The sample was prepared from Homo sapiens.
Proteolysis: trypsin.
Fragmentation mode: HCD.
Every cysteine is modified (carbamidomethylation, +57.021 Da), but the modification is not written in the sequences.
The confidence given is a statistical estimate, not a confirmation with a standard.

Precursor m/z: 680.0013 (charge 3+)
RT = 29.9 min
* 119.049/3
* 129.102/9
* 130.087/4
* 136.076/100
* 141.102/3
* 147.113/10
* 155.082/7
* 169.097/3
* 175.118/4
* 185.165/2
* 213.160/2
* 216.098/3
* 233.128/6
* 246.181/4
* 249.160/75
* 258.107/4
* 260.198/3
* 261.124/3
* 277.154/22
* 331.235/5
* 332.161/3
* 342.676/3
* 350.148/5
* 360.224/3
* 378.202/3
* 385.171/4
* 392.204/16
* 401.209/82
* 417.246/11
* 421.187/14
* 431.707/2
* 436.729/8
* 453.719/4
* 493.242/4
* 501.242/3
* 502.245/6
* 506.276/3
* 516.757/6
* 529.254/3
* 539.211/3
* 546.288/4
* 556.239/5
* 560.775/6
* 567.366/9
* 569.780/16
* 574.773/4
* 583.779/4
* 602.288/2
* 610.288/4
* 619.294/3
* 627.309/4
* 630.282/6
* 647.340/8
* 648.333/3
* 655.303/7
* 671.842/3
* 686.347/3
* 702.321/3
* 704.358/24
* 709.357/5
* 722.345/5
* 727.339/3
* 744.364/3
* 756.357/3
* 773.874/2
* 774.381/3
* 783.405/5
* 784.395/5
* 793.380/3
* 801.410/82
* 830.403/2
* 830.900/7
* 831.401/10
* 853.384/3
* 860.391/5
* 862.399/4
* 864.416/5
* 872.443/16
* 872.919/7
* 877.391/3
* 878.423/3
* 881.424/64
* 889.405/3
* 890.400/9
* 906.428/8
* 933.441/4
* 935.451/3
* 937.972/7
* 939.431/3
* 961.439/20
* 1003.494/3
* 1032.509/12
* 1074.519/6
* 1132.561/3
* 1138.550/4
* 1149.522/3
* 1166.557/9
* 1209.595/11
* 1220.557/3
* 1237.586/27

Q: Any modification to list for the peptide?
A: No modification to report.

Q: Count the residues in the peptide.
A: A total of 18 residues.

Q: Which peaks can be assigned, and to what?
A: y1 147.113; y2 246.181; y3 360.224; y4 417.246; y5 546.288; y6 647.340; y7 704.358; y8 801.410; y8 2+ 401.209; y9 872.443; y9 2+ 436.729; y11 1132.561; y13 2+ 709.357; y14 2+ 773.874; y15 2+ 830.900; y16 2+ 881.424; y17 2+ 937.972; b2 277.154; b3 378.202; b7 906.428; b7 2+ 453.719; b8 1003.494; b8 2+ 502.245; b9 1166.557; b9 2+ 583.779; b10 1237.586; b10 2+ 619.294; y1-H2O 129.102; y1-NH3 130.087; y7-H2O 686.347; y8-H2O 783.405; y8-H2O 2+ 392.204; y16-NH3 2+ 872.919; b7-NH3 889.405; b8-H2O 2+ 493.242; b9-NH3 1149.522; b9-H2O 2+ 574.773; b10-NH3 1220.557; b10-H2O 2+ 610.288; a2 249.160; a9 1138.550; a10 1209.595; internal AP-CO 141.102; internal PG 155.082; internal AP 169.097; internal TN 216.098; internal PY-CO 233.128; internal PY 261.124; internal PYA 332.161; internal PGTE 385.171; internal TNER 501.242; internal PGTEGN 556.239; imm Y 136.076; y14 2+ iso1 774.381; y15 2+ iso1 831.401

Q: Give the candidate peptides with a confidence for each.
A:
1. YLTNEREPYAPGTEGNVK, probability 0.99